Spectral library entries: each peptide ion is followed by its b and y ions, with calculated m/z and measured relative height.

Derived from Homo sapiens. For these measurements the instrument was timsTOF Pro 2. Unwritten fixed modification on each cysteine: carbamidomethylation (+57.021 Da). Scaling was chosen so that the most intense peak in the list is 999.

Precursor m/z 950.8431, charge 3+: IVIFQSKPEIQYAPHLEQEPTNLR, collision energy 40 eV
mass=473.312; h=678; id=b4
mass=667.347; h=150; id=y11^2
mass=857.448; h=450; id=y7
mass=1018.016; h=835; id=y17^2
mass=1099.574; h=999; id=y9
mass=1126.092; h=614; id=b19^2
mass=1189.609; h=450; id=y20^2

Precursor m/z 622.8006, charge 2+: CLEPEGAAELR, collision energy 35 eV
mass=274.122; h=604; id=b2
mass=288.203; h=999; id=y2
mass=403.165; h=671; id=b3
mass=417.246; h=342; id=y3
mass=500.217; h=623; id=b4
mass=616.341; h=538; id=y6
mass=686.281; h=95; id=b6
mass=745.384; h=557; id=y7
mass=842.437; h=361; id=y8
mass=957.398; h=352; id=b9
mass=971.479; h=347; id=y9

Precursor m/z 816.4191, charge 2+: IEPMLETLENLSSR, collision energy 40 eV
mass=340.187; h=676; id=b3
mass=349.183; h=169; id=y3
mass=462.267; h=507; id=y4
mass=471.227; h=457; id=b4
mass=576.310; h=298; id=y5
mass=584.311; h=224; id=b5
mass=705.353; h=432; id=y6
mass=713.354; h=318; id=b6
mass=818.437; h=572; id=y7
mass=919.484; h=720; id=y8
mass=927.486; h=383; id=b8
mass=1048.527; h=999; id=y9
mass=1056.528; h=447; id=b9
mass=1161.611; h=497; id=y10
mass=1292.651; h=234; id=y11
mass=1389.704; h=557; id=y12

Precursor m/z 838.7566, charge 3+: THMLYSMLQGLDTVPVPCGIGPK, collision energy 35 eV
mass=367.171; h=978; id=b6^2
mass=462.752; h=999; id=y9^2
mass=483.238; h=478; id=b4
mass=553.262; h=621; id=b9^2
mass=562.810; h=250; id=y11^2
mass=581.773; h=963; id=b10^2
mass=631.323; h=350; id=y6
mass=646.302; h=514; id=b5
mass=705.377; h=871; id=y14^2
mass=728.376; h=878; id=y7
mass=733.334; h=935; id=b6
mass=746.352; h=735; id=b13^2
mass=864.374; h=735; id=b7
mass=924.497; h=835; id=y9
mass=977.458; h=678; id=b8
mass=1023.566; h=621; id=y10
mass=1073.058; h=64; id=y20^2
mass=1105.517; h=514; id=b9
mass=1107.541; h=385; id=b20^2
mass=1138.578; h=742; id=y21^2
mass=1162.538; h=278; id=b10
mass=1275.622; h=86; id=b11
mass=1491.697; h=435; id=b13